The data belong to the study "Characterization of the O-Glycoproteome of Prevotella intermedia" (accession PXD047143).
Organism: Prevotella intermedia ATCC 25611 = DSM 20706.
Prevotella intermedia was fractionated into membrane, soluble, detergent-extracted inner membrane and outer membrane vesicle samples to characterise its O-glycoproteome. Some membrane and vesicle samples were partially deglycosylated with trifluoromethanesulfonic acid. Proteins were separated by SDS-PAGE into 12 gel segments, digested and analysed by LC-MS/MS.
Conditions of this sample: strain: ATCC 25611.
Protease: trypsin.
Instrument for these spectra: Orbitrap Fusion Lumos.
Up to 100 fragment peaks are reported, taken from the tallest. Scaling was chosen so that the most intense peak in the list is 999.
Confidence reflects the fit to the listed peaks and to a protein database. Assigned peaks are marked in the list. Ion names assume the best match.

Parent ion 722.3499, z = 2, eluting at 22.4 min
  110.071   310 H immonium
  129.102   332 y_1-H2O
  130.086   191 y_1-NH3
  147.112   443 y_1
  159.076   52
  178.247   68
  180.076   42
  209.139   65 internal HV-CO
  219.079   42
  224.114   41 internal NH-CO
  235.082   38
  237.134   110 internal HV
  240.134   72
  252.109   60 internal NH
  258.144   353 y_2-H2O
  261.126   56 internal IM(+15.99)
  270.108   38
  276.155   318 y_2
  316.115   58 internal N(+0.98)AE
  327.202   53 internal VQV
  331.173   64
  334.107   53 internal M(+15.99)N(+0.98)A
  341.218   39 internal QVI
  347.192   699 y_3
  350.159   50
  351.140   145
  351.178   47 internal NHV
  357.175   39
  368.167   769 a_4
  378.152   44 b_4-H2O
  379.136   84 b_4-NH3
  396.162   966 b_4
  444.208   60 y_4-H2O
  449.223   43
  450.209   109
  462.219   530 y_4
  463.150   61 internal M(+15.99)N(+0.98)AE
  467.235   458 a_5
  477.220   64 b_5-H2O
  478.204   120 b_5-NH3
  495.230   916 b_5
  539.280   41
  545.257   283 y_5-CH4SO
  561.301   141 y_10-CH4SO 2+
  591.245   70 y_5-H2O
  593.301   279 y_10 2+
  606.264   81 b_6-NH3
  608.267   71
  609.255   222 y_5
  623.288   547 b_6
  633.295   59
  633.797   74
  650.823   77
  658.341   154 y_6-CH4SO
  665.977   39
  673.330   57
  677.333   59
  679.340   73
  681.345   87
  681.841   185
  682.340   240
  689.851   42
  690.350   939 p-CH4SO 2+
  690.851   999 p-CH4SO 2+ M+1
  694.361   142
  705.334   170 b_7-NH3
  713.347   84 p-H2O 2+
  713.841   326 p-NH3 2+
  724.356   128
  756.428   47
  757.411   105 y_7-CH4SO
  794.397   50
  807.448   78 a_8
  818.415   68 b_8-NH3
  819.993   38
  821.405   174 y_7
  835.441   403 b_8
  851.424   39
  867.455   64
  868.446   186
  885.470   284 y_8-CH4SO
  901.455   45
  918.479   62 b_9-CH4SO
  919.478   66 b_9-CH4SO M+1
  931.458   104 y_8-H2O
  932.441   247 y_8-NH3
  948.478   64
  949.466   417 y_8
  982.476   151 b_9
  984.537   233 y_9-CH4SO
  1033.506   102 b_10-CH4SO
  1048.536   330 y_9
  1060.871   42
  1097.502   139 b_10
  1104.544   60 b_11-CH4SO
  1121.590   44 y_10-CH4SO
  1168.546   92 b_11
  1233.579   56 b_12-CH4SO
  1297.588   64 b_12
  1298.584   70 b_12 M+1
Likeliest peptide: SGNHVQVIM(+15.99)N(+0.98)AEK
Est. probability: 0.99
PTMs: oxidation on M9 and deamidation on N10; Chemical formula: C59H98N18O22S; Monoisotopic mass: 1442.6824 Da; Intensity explained: 84%; Cleavages seen: 9 of 12; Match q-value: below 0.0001; Observed mass: 1442.685 Da